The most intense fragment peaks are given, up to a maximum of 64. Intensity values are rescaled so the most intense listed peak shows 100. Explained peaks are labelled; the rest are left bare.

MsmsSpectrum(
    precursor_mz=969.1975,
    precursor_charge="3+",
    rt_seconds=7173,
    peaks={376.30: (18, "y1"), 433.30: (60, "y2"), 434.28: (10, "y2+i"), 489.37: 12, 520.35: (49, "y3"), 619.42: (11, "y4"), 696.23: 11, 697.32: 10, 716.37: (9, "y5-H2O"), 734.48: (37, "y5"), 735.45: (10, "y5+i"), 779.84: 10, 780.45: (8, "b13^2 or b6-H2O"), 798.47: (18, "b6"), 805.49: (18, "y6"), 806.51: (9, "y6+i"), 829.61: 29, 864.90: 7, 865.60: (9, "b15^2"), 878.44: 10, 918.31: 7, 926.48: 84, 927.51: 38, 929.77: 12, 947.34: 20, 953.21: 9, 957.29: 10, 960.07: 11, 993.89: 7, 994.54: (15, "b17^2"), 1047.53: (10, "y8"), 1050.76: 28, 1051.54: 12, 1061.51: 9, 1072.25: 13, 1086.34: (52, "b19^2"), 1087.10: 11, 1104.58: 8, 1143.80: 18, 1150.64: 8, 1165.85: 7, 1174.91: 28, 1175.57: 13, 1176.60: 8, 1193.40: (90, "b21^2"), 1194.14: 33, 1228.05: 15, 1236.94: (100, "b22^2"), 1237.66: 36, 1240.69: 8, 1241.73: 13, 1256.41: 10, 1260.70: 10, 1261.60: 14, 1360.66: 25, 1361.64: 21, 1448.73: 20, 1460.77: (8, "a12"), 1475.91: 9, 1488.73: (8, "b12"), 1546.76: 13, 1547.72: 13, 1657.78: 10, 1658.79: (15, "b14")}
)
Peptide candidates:
1) (tmt)-SPELAAQ(deam)PSTYLAVAEELADVSGK(tmt) [0.75]
2) (tmt)-SPELAAQPSTYLAVAEELADVSGK(tmt) at M+1 [0.15]
Deamidation and a 13C precursor both add about 1 Da.

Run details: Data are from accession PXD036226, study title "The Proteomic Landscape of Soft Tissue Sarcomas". The sample was taken from Homo sapiens. FFPE deparaffinisation, heat lysis, FASP trypsin digestion, TMT 11-plex labelling with pooled reference (131C), high-pH reversed-phase fractionation into 10 fractions, nanoLC on C18 50 cm, Orbitrap Fusion Lumos SPS-MS3. Sample conditions: material: formalin-fixed paraffin-embedded tumour tissue; clinical group: soft tissue sarcoma; mixed: 10 sarcoma patient samples plus pooled reference; fraction: high-pH fraction 04. Digestion protease: trypsin. For these measurements the instrument was Orbitrap Fusion Lumos and fragmentation was done by CID. Fragment tolerance: 0.5 m/z.